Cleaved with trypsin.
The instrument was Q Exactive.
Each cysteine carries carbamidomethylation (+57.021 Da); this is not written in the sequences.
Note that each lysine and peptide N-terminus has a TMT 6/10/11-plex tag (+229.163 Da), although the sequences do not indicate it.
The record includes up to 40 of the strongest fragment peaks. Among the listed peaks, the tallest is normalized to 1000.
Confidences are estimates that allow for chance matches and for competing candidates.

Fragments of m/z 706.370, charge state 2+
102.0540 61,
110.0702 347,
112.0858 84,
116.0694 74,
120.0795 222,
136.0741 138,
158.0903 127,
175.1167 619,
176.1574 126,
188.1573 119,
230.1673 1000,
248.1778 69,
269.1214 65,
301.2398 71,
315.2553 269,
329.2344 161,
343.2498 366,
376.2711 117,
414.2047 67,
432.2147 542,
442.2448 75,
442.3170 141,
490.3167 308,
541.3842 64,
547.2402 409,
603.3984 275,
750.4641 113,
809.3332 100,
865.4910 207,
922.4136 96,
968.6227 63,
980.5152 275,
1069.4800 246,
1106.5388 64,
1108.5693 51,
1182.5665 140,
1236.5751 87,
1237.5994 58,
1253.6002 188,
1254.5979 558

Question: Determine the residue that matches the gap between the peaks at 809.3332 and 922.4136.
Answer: A difference of 113.0804 is observed; it matches leucine or isoleucine (L/I), residue mass 113.0841.

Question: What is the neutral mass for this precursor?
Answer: The neutral mass is 1410.725 Da, from (m/z − 1.00728) × 2.

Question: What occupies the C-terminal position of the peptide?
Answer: R, that is, arginine.

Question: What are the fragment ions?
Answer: 102.0540 imm E, 112.0858 imm R-NH3, 120.0795 imm F, 158.0903 y1-NH3, 175.1167 y1, 230.1673 intact tag, 315.2553 a1, 343.2498 b1, 414.2047 y3-H2O, 432.2147 y3, 490.3167 b2, 547.2402 y4, 603.3984 b3, 750.4641 b4, 809.3332 y6, 865.4910 b5, 922.4136 y7, 980.5152 b6, 1069.4800 y8, 1108.5693 b7

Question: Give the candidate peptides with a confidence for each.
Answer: LFLFDDQER [99%]

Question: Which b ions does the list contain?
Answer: b1, b2, b3, b4, b5, b6 and b7.

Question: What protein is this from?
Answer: Uncharacterized protein (NEMVEDRAFT_v1g20907, A7S0X5), residues 2 to 10.

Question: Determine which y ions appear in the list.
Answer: y1, y3, y4, y6, y7 and y8.